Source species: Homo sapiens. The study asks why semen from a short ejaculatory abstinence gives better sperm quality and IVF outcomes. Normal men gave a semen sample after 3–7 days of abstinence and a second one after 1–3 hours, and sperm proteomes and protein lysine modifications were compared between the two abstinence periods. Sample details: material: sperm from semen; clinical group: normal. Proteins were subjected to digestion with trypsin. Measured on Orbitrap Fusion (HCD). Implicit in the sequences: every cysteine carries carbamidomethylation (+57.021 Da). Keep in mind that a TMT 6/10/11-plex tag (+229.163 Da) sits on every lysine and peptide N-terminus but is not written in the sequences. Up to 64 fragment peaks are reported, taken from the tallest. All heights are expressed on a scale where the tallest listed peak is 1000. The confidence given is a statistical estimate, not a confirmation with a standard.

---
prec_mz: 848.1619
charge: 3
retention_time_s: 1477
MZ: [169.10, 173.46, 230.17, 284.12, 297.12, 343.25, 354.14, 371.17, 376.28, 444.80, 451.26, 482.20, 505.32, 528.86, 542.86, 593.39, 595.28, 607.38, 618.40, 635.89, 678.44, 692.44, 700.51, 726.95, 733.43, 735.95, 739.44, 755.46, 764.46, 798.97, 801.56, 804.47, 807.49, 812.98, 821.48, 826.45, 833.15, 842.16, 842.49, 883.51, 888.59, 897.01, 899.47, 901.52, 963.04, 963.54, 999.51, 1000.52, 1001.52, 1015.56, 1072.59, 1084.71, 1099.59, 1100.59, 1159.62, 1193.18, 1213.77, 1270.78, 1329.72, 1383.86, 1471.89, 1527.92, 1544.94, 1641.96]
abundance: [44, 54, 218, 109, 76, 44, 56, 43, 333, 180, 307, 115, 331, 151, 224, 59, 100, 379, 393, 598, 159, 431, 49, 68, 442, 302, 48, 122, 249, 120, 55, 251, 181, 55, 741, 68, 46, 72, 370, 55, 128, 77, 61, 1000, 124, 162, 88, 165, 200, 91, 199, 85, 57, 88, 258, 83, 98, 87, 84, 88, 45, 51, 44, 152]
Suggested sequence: LKTSPVEGLSGNPADLEK - 99%
Formula: C104[13C]12H195N24[15N]3O35
Explained intensity: 80%
Cleavages seen: 16 of 17
From protein: Plasma membrane calcium-transporting ATPase 4 (ATP2B4, P23634)
Measured neutral mass: 2541.464 Da
Stretches of unproven order: P5-V6
Peak assignments:
169.10 internal-PA
230.17 tag ion
284.12 internal-PAD
343.25 b1
376.28 y1
444.80 b4 2+
451.26 y6 2+
505.32 y2
542.86 b6 2+
607.38 b7 2+
618.40 y3
635.89 b8 2+
692.44 b9 2+
700.51 b2
726.95 b10-H2O 2+
733.43 y4
735.95 b10 2+
755.46 b11-H2O 2+
764.46 b11 2+
801.56 b3
804.47 y5
812.98 b12-NH3 2+
821.48 b12 2+
842.16 precursor-H2O 3+
842.49 precursor-NH3 3+
883.51 y6-H2O
888.59 b4
897.01 b14-NH3 2+
901.52 y6
963.04 b15 2+
963.54 b15 2+ 13C
1015.56 y7
1072.59 y8
1084.71 b6
1159.62 y9
1270.78 b8
1329.72 y11
1383.86 b9
1527.92 b11
1641.96 b12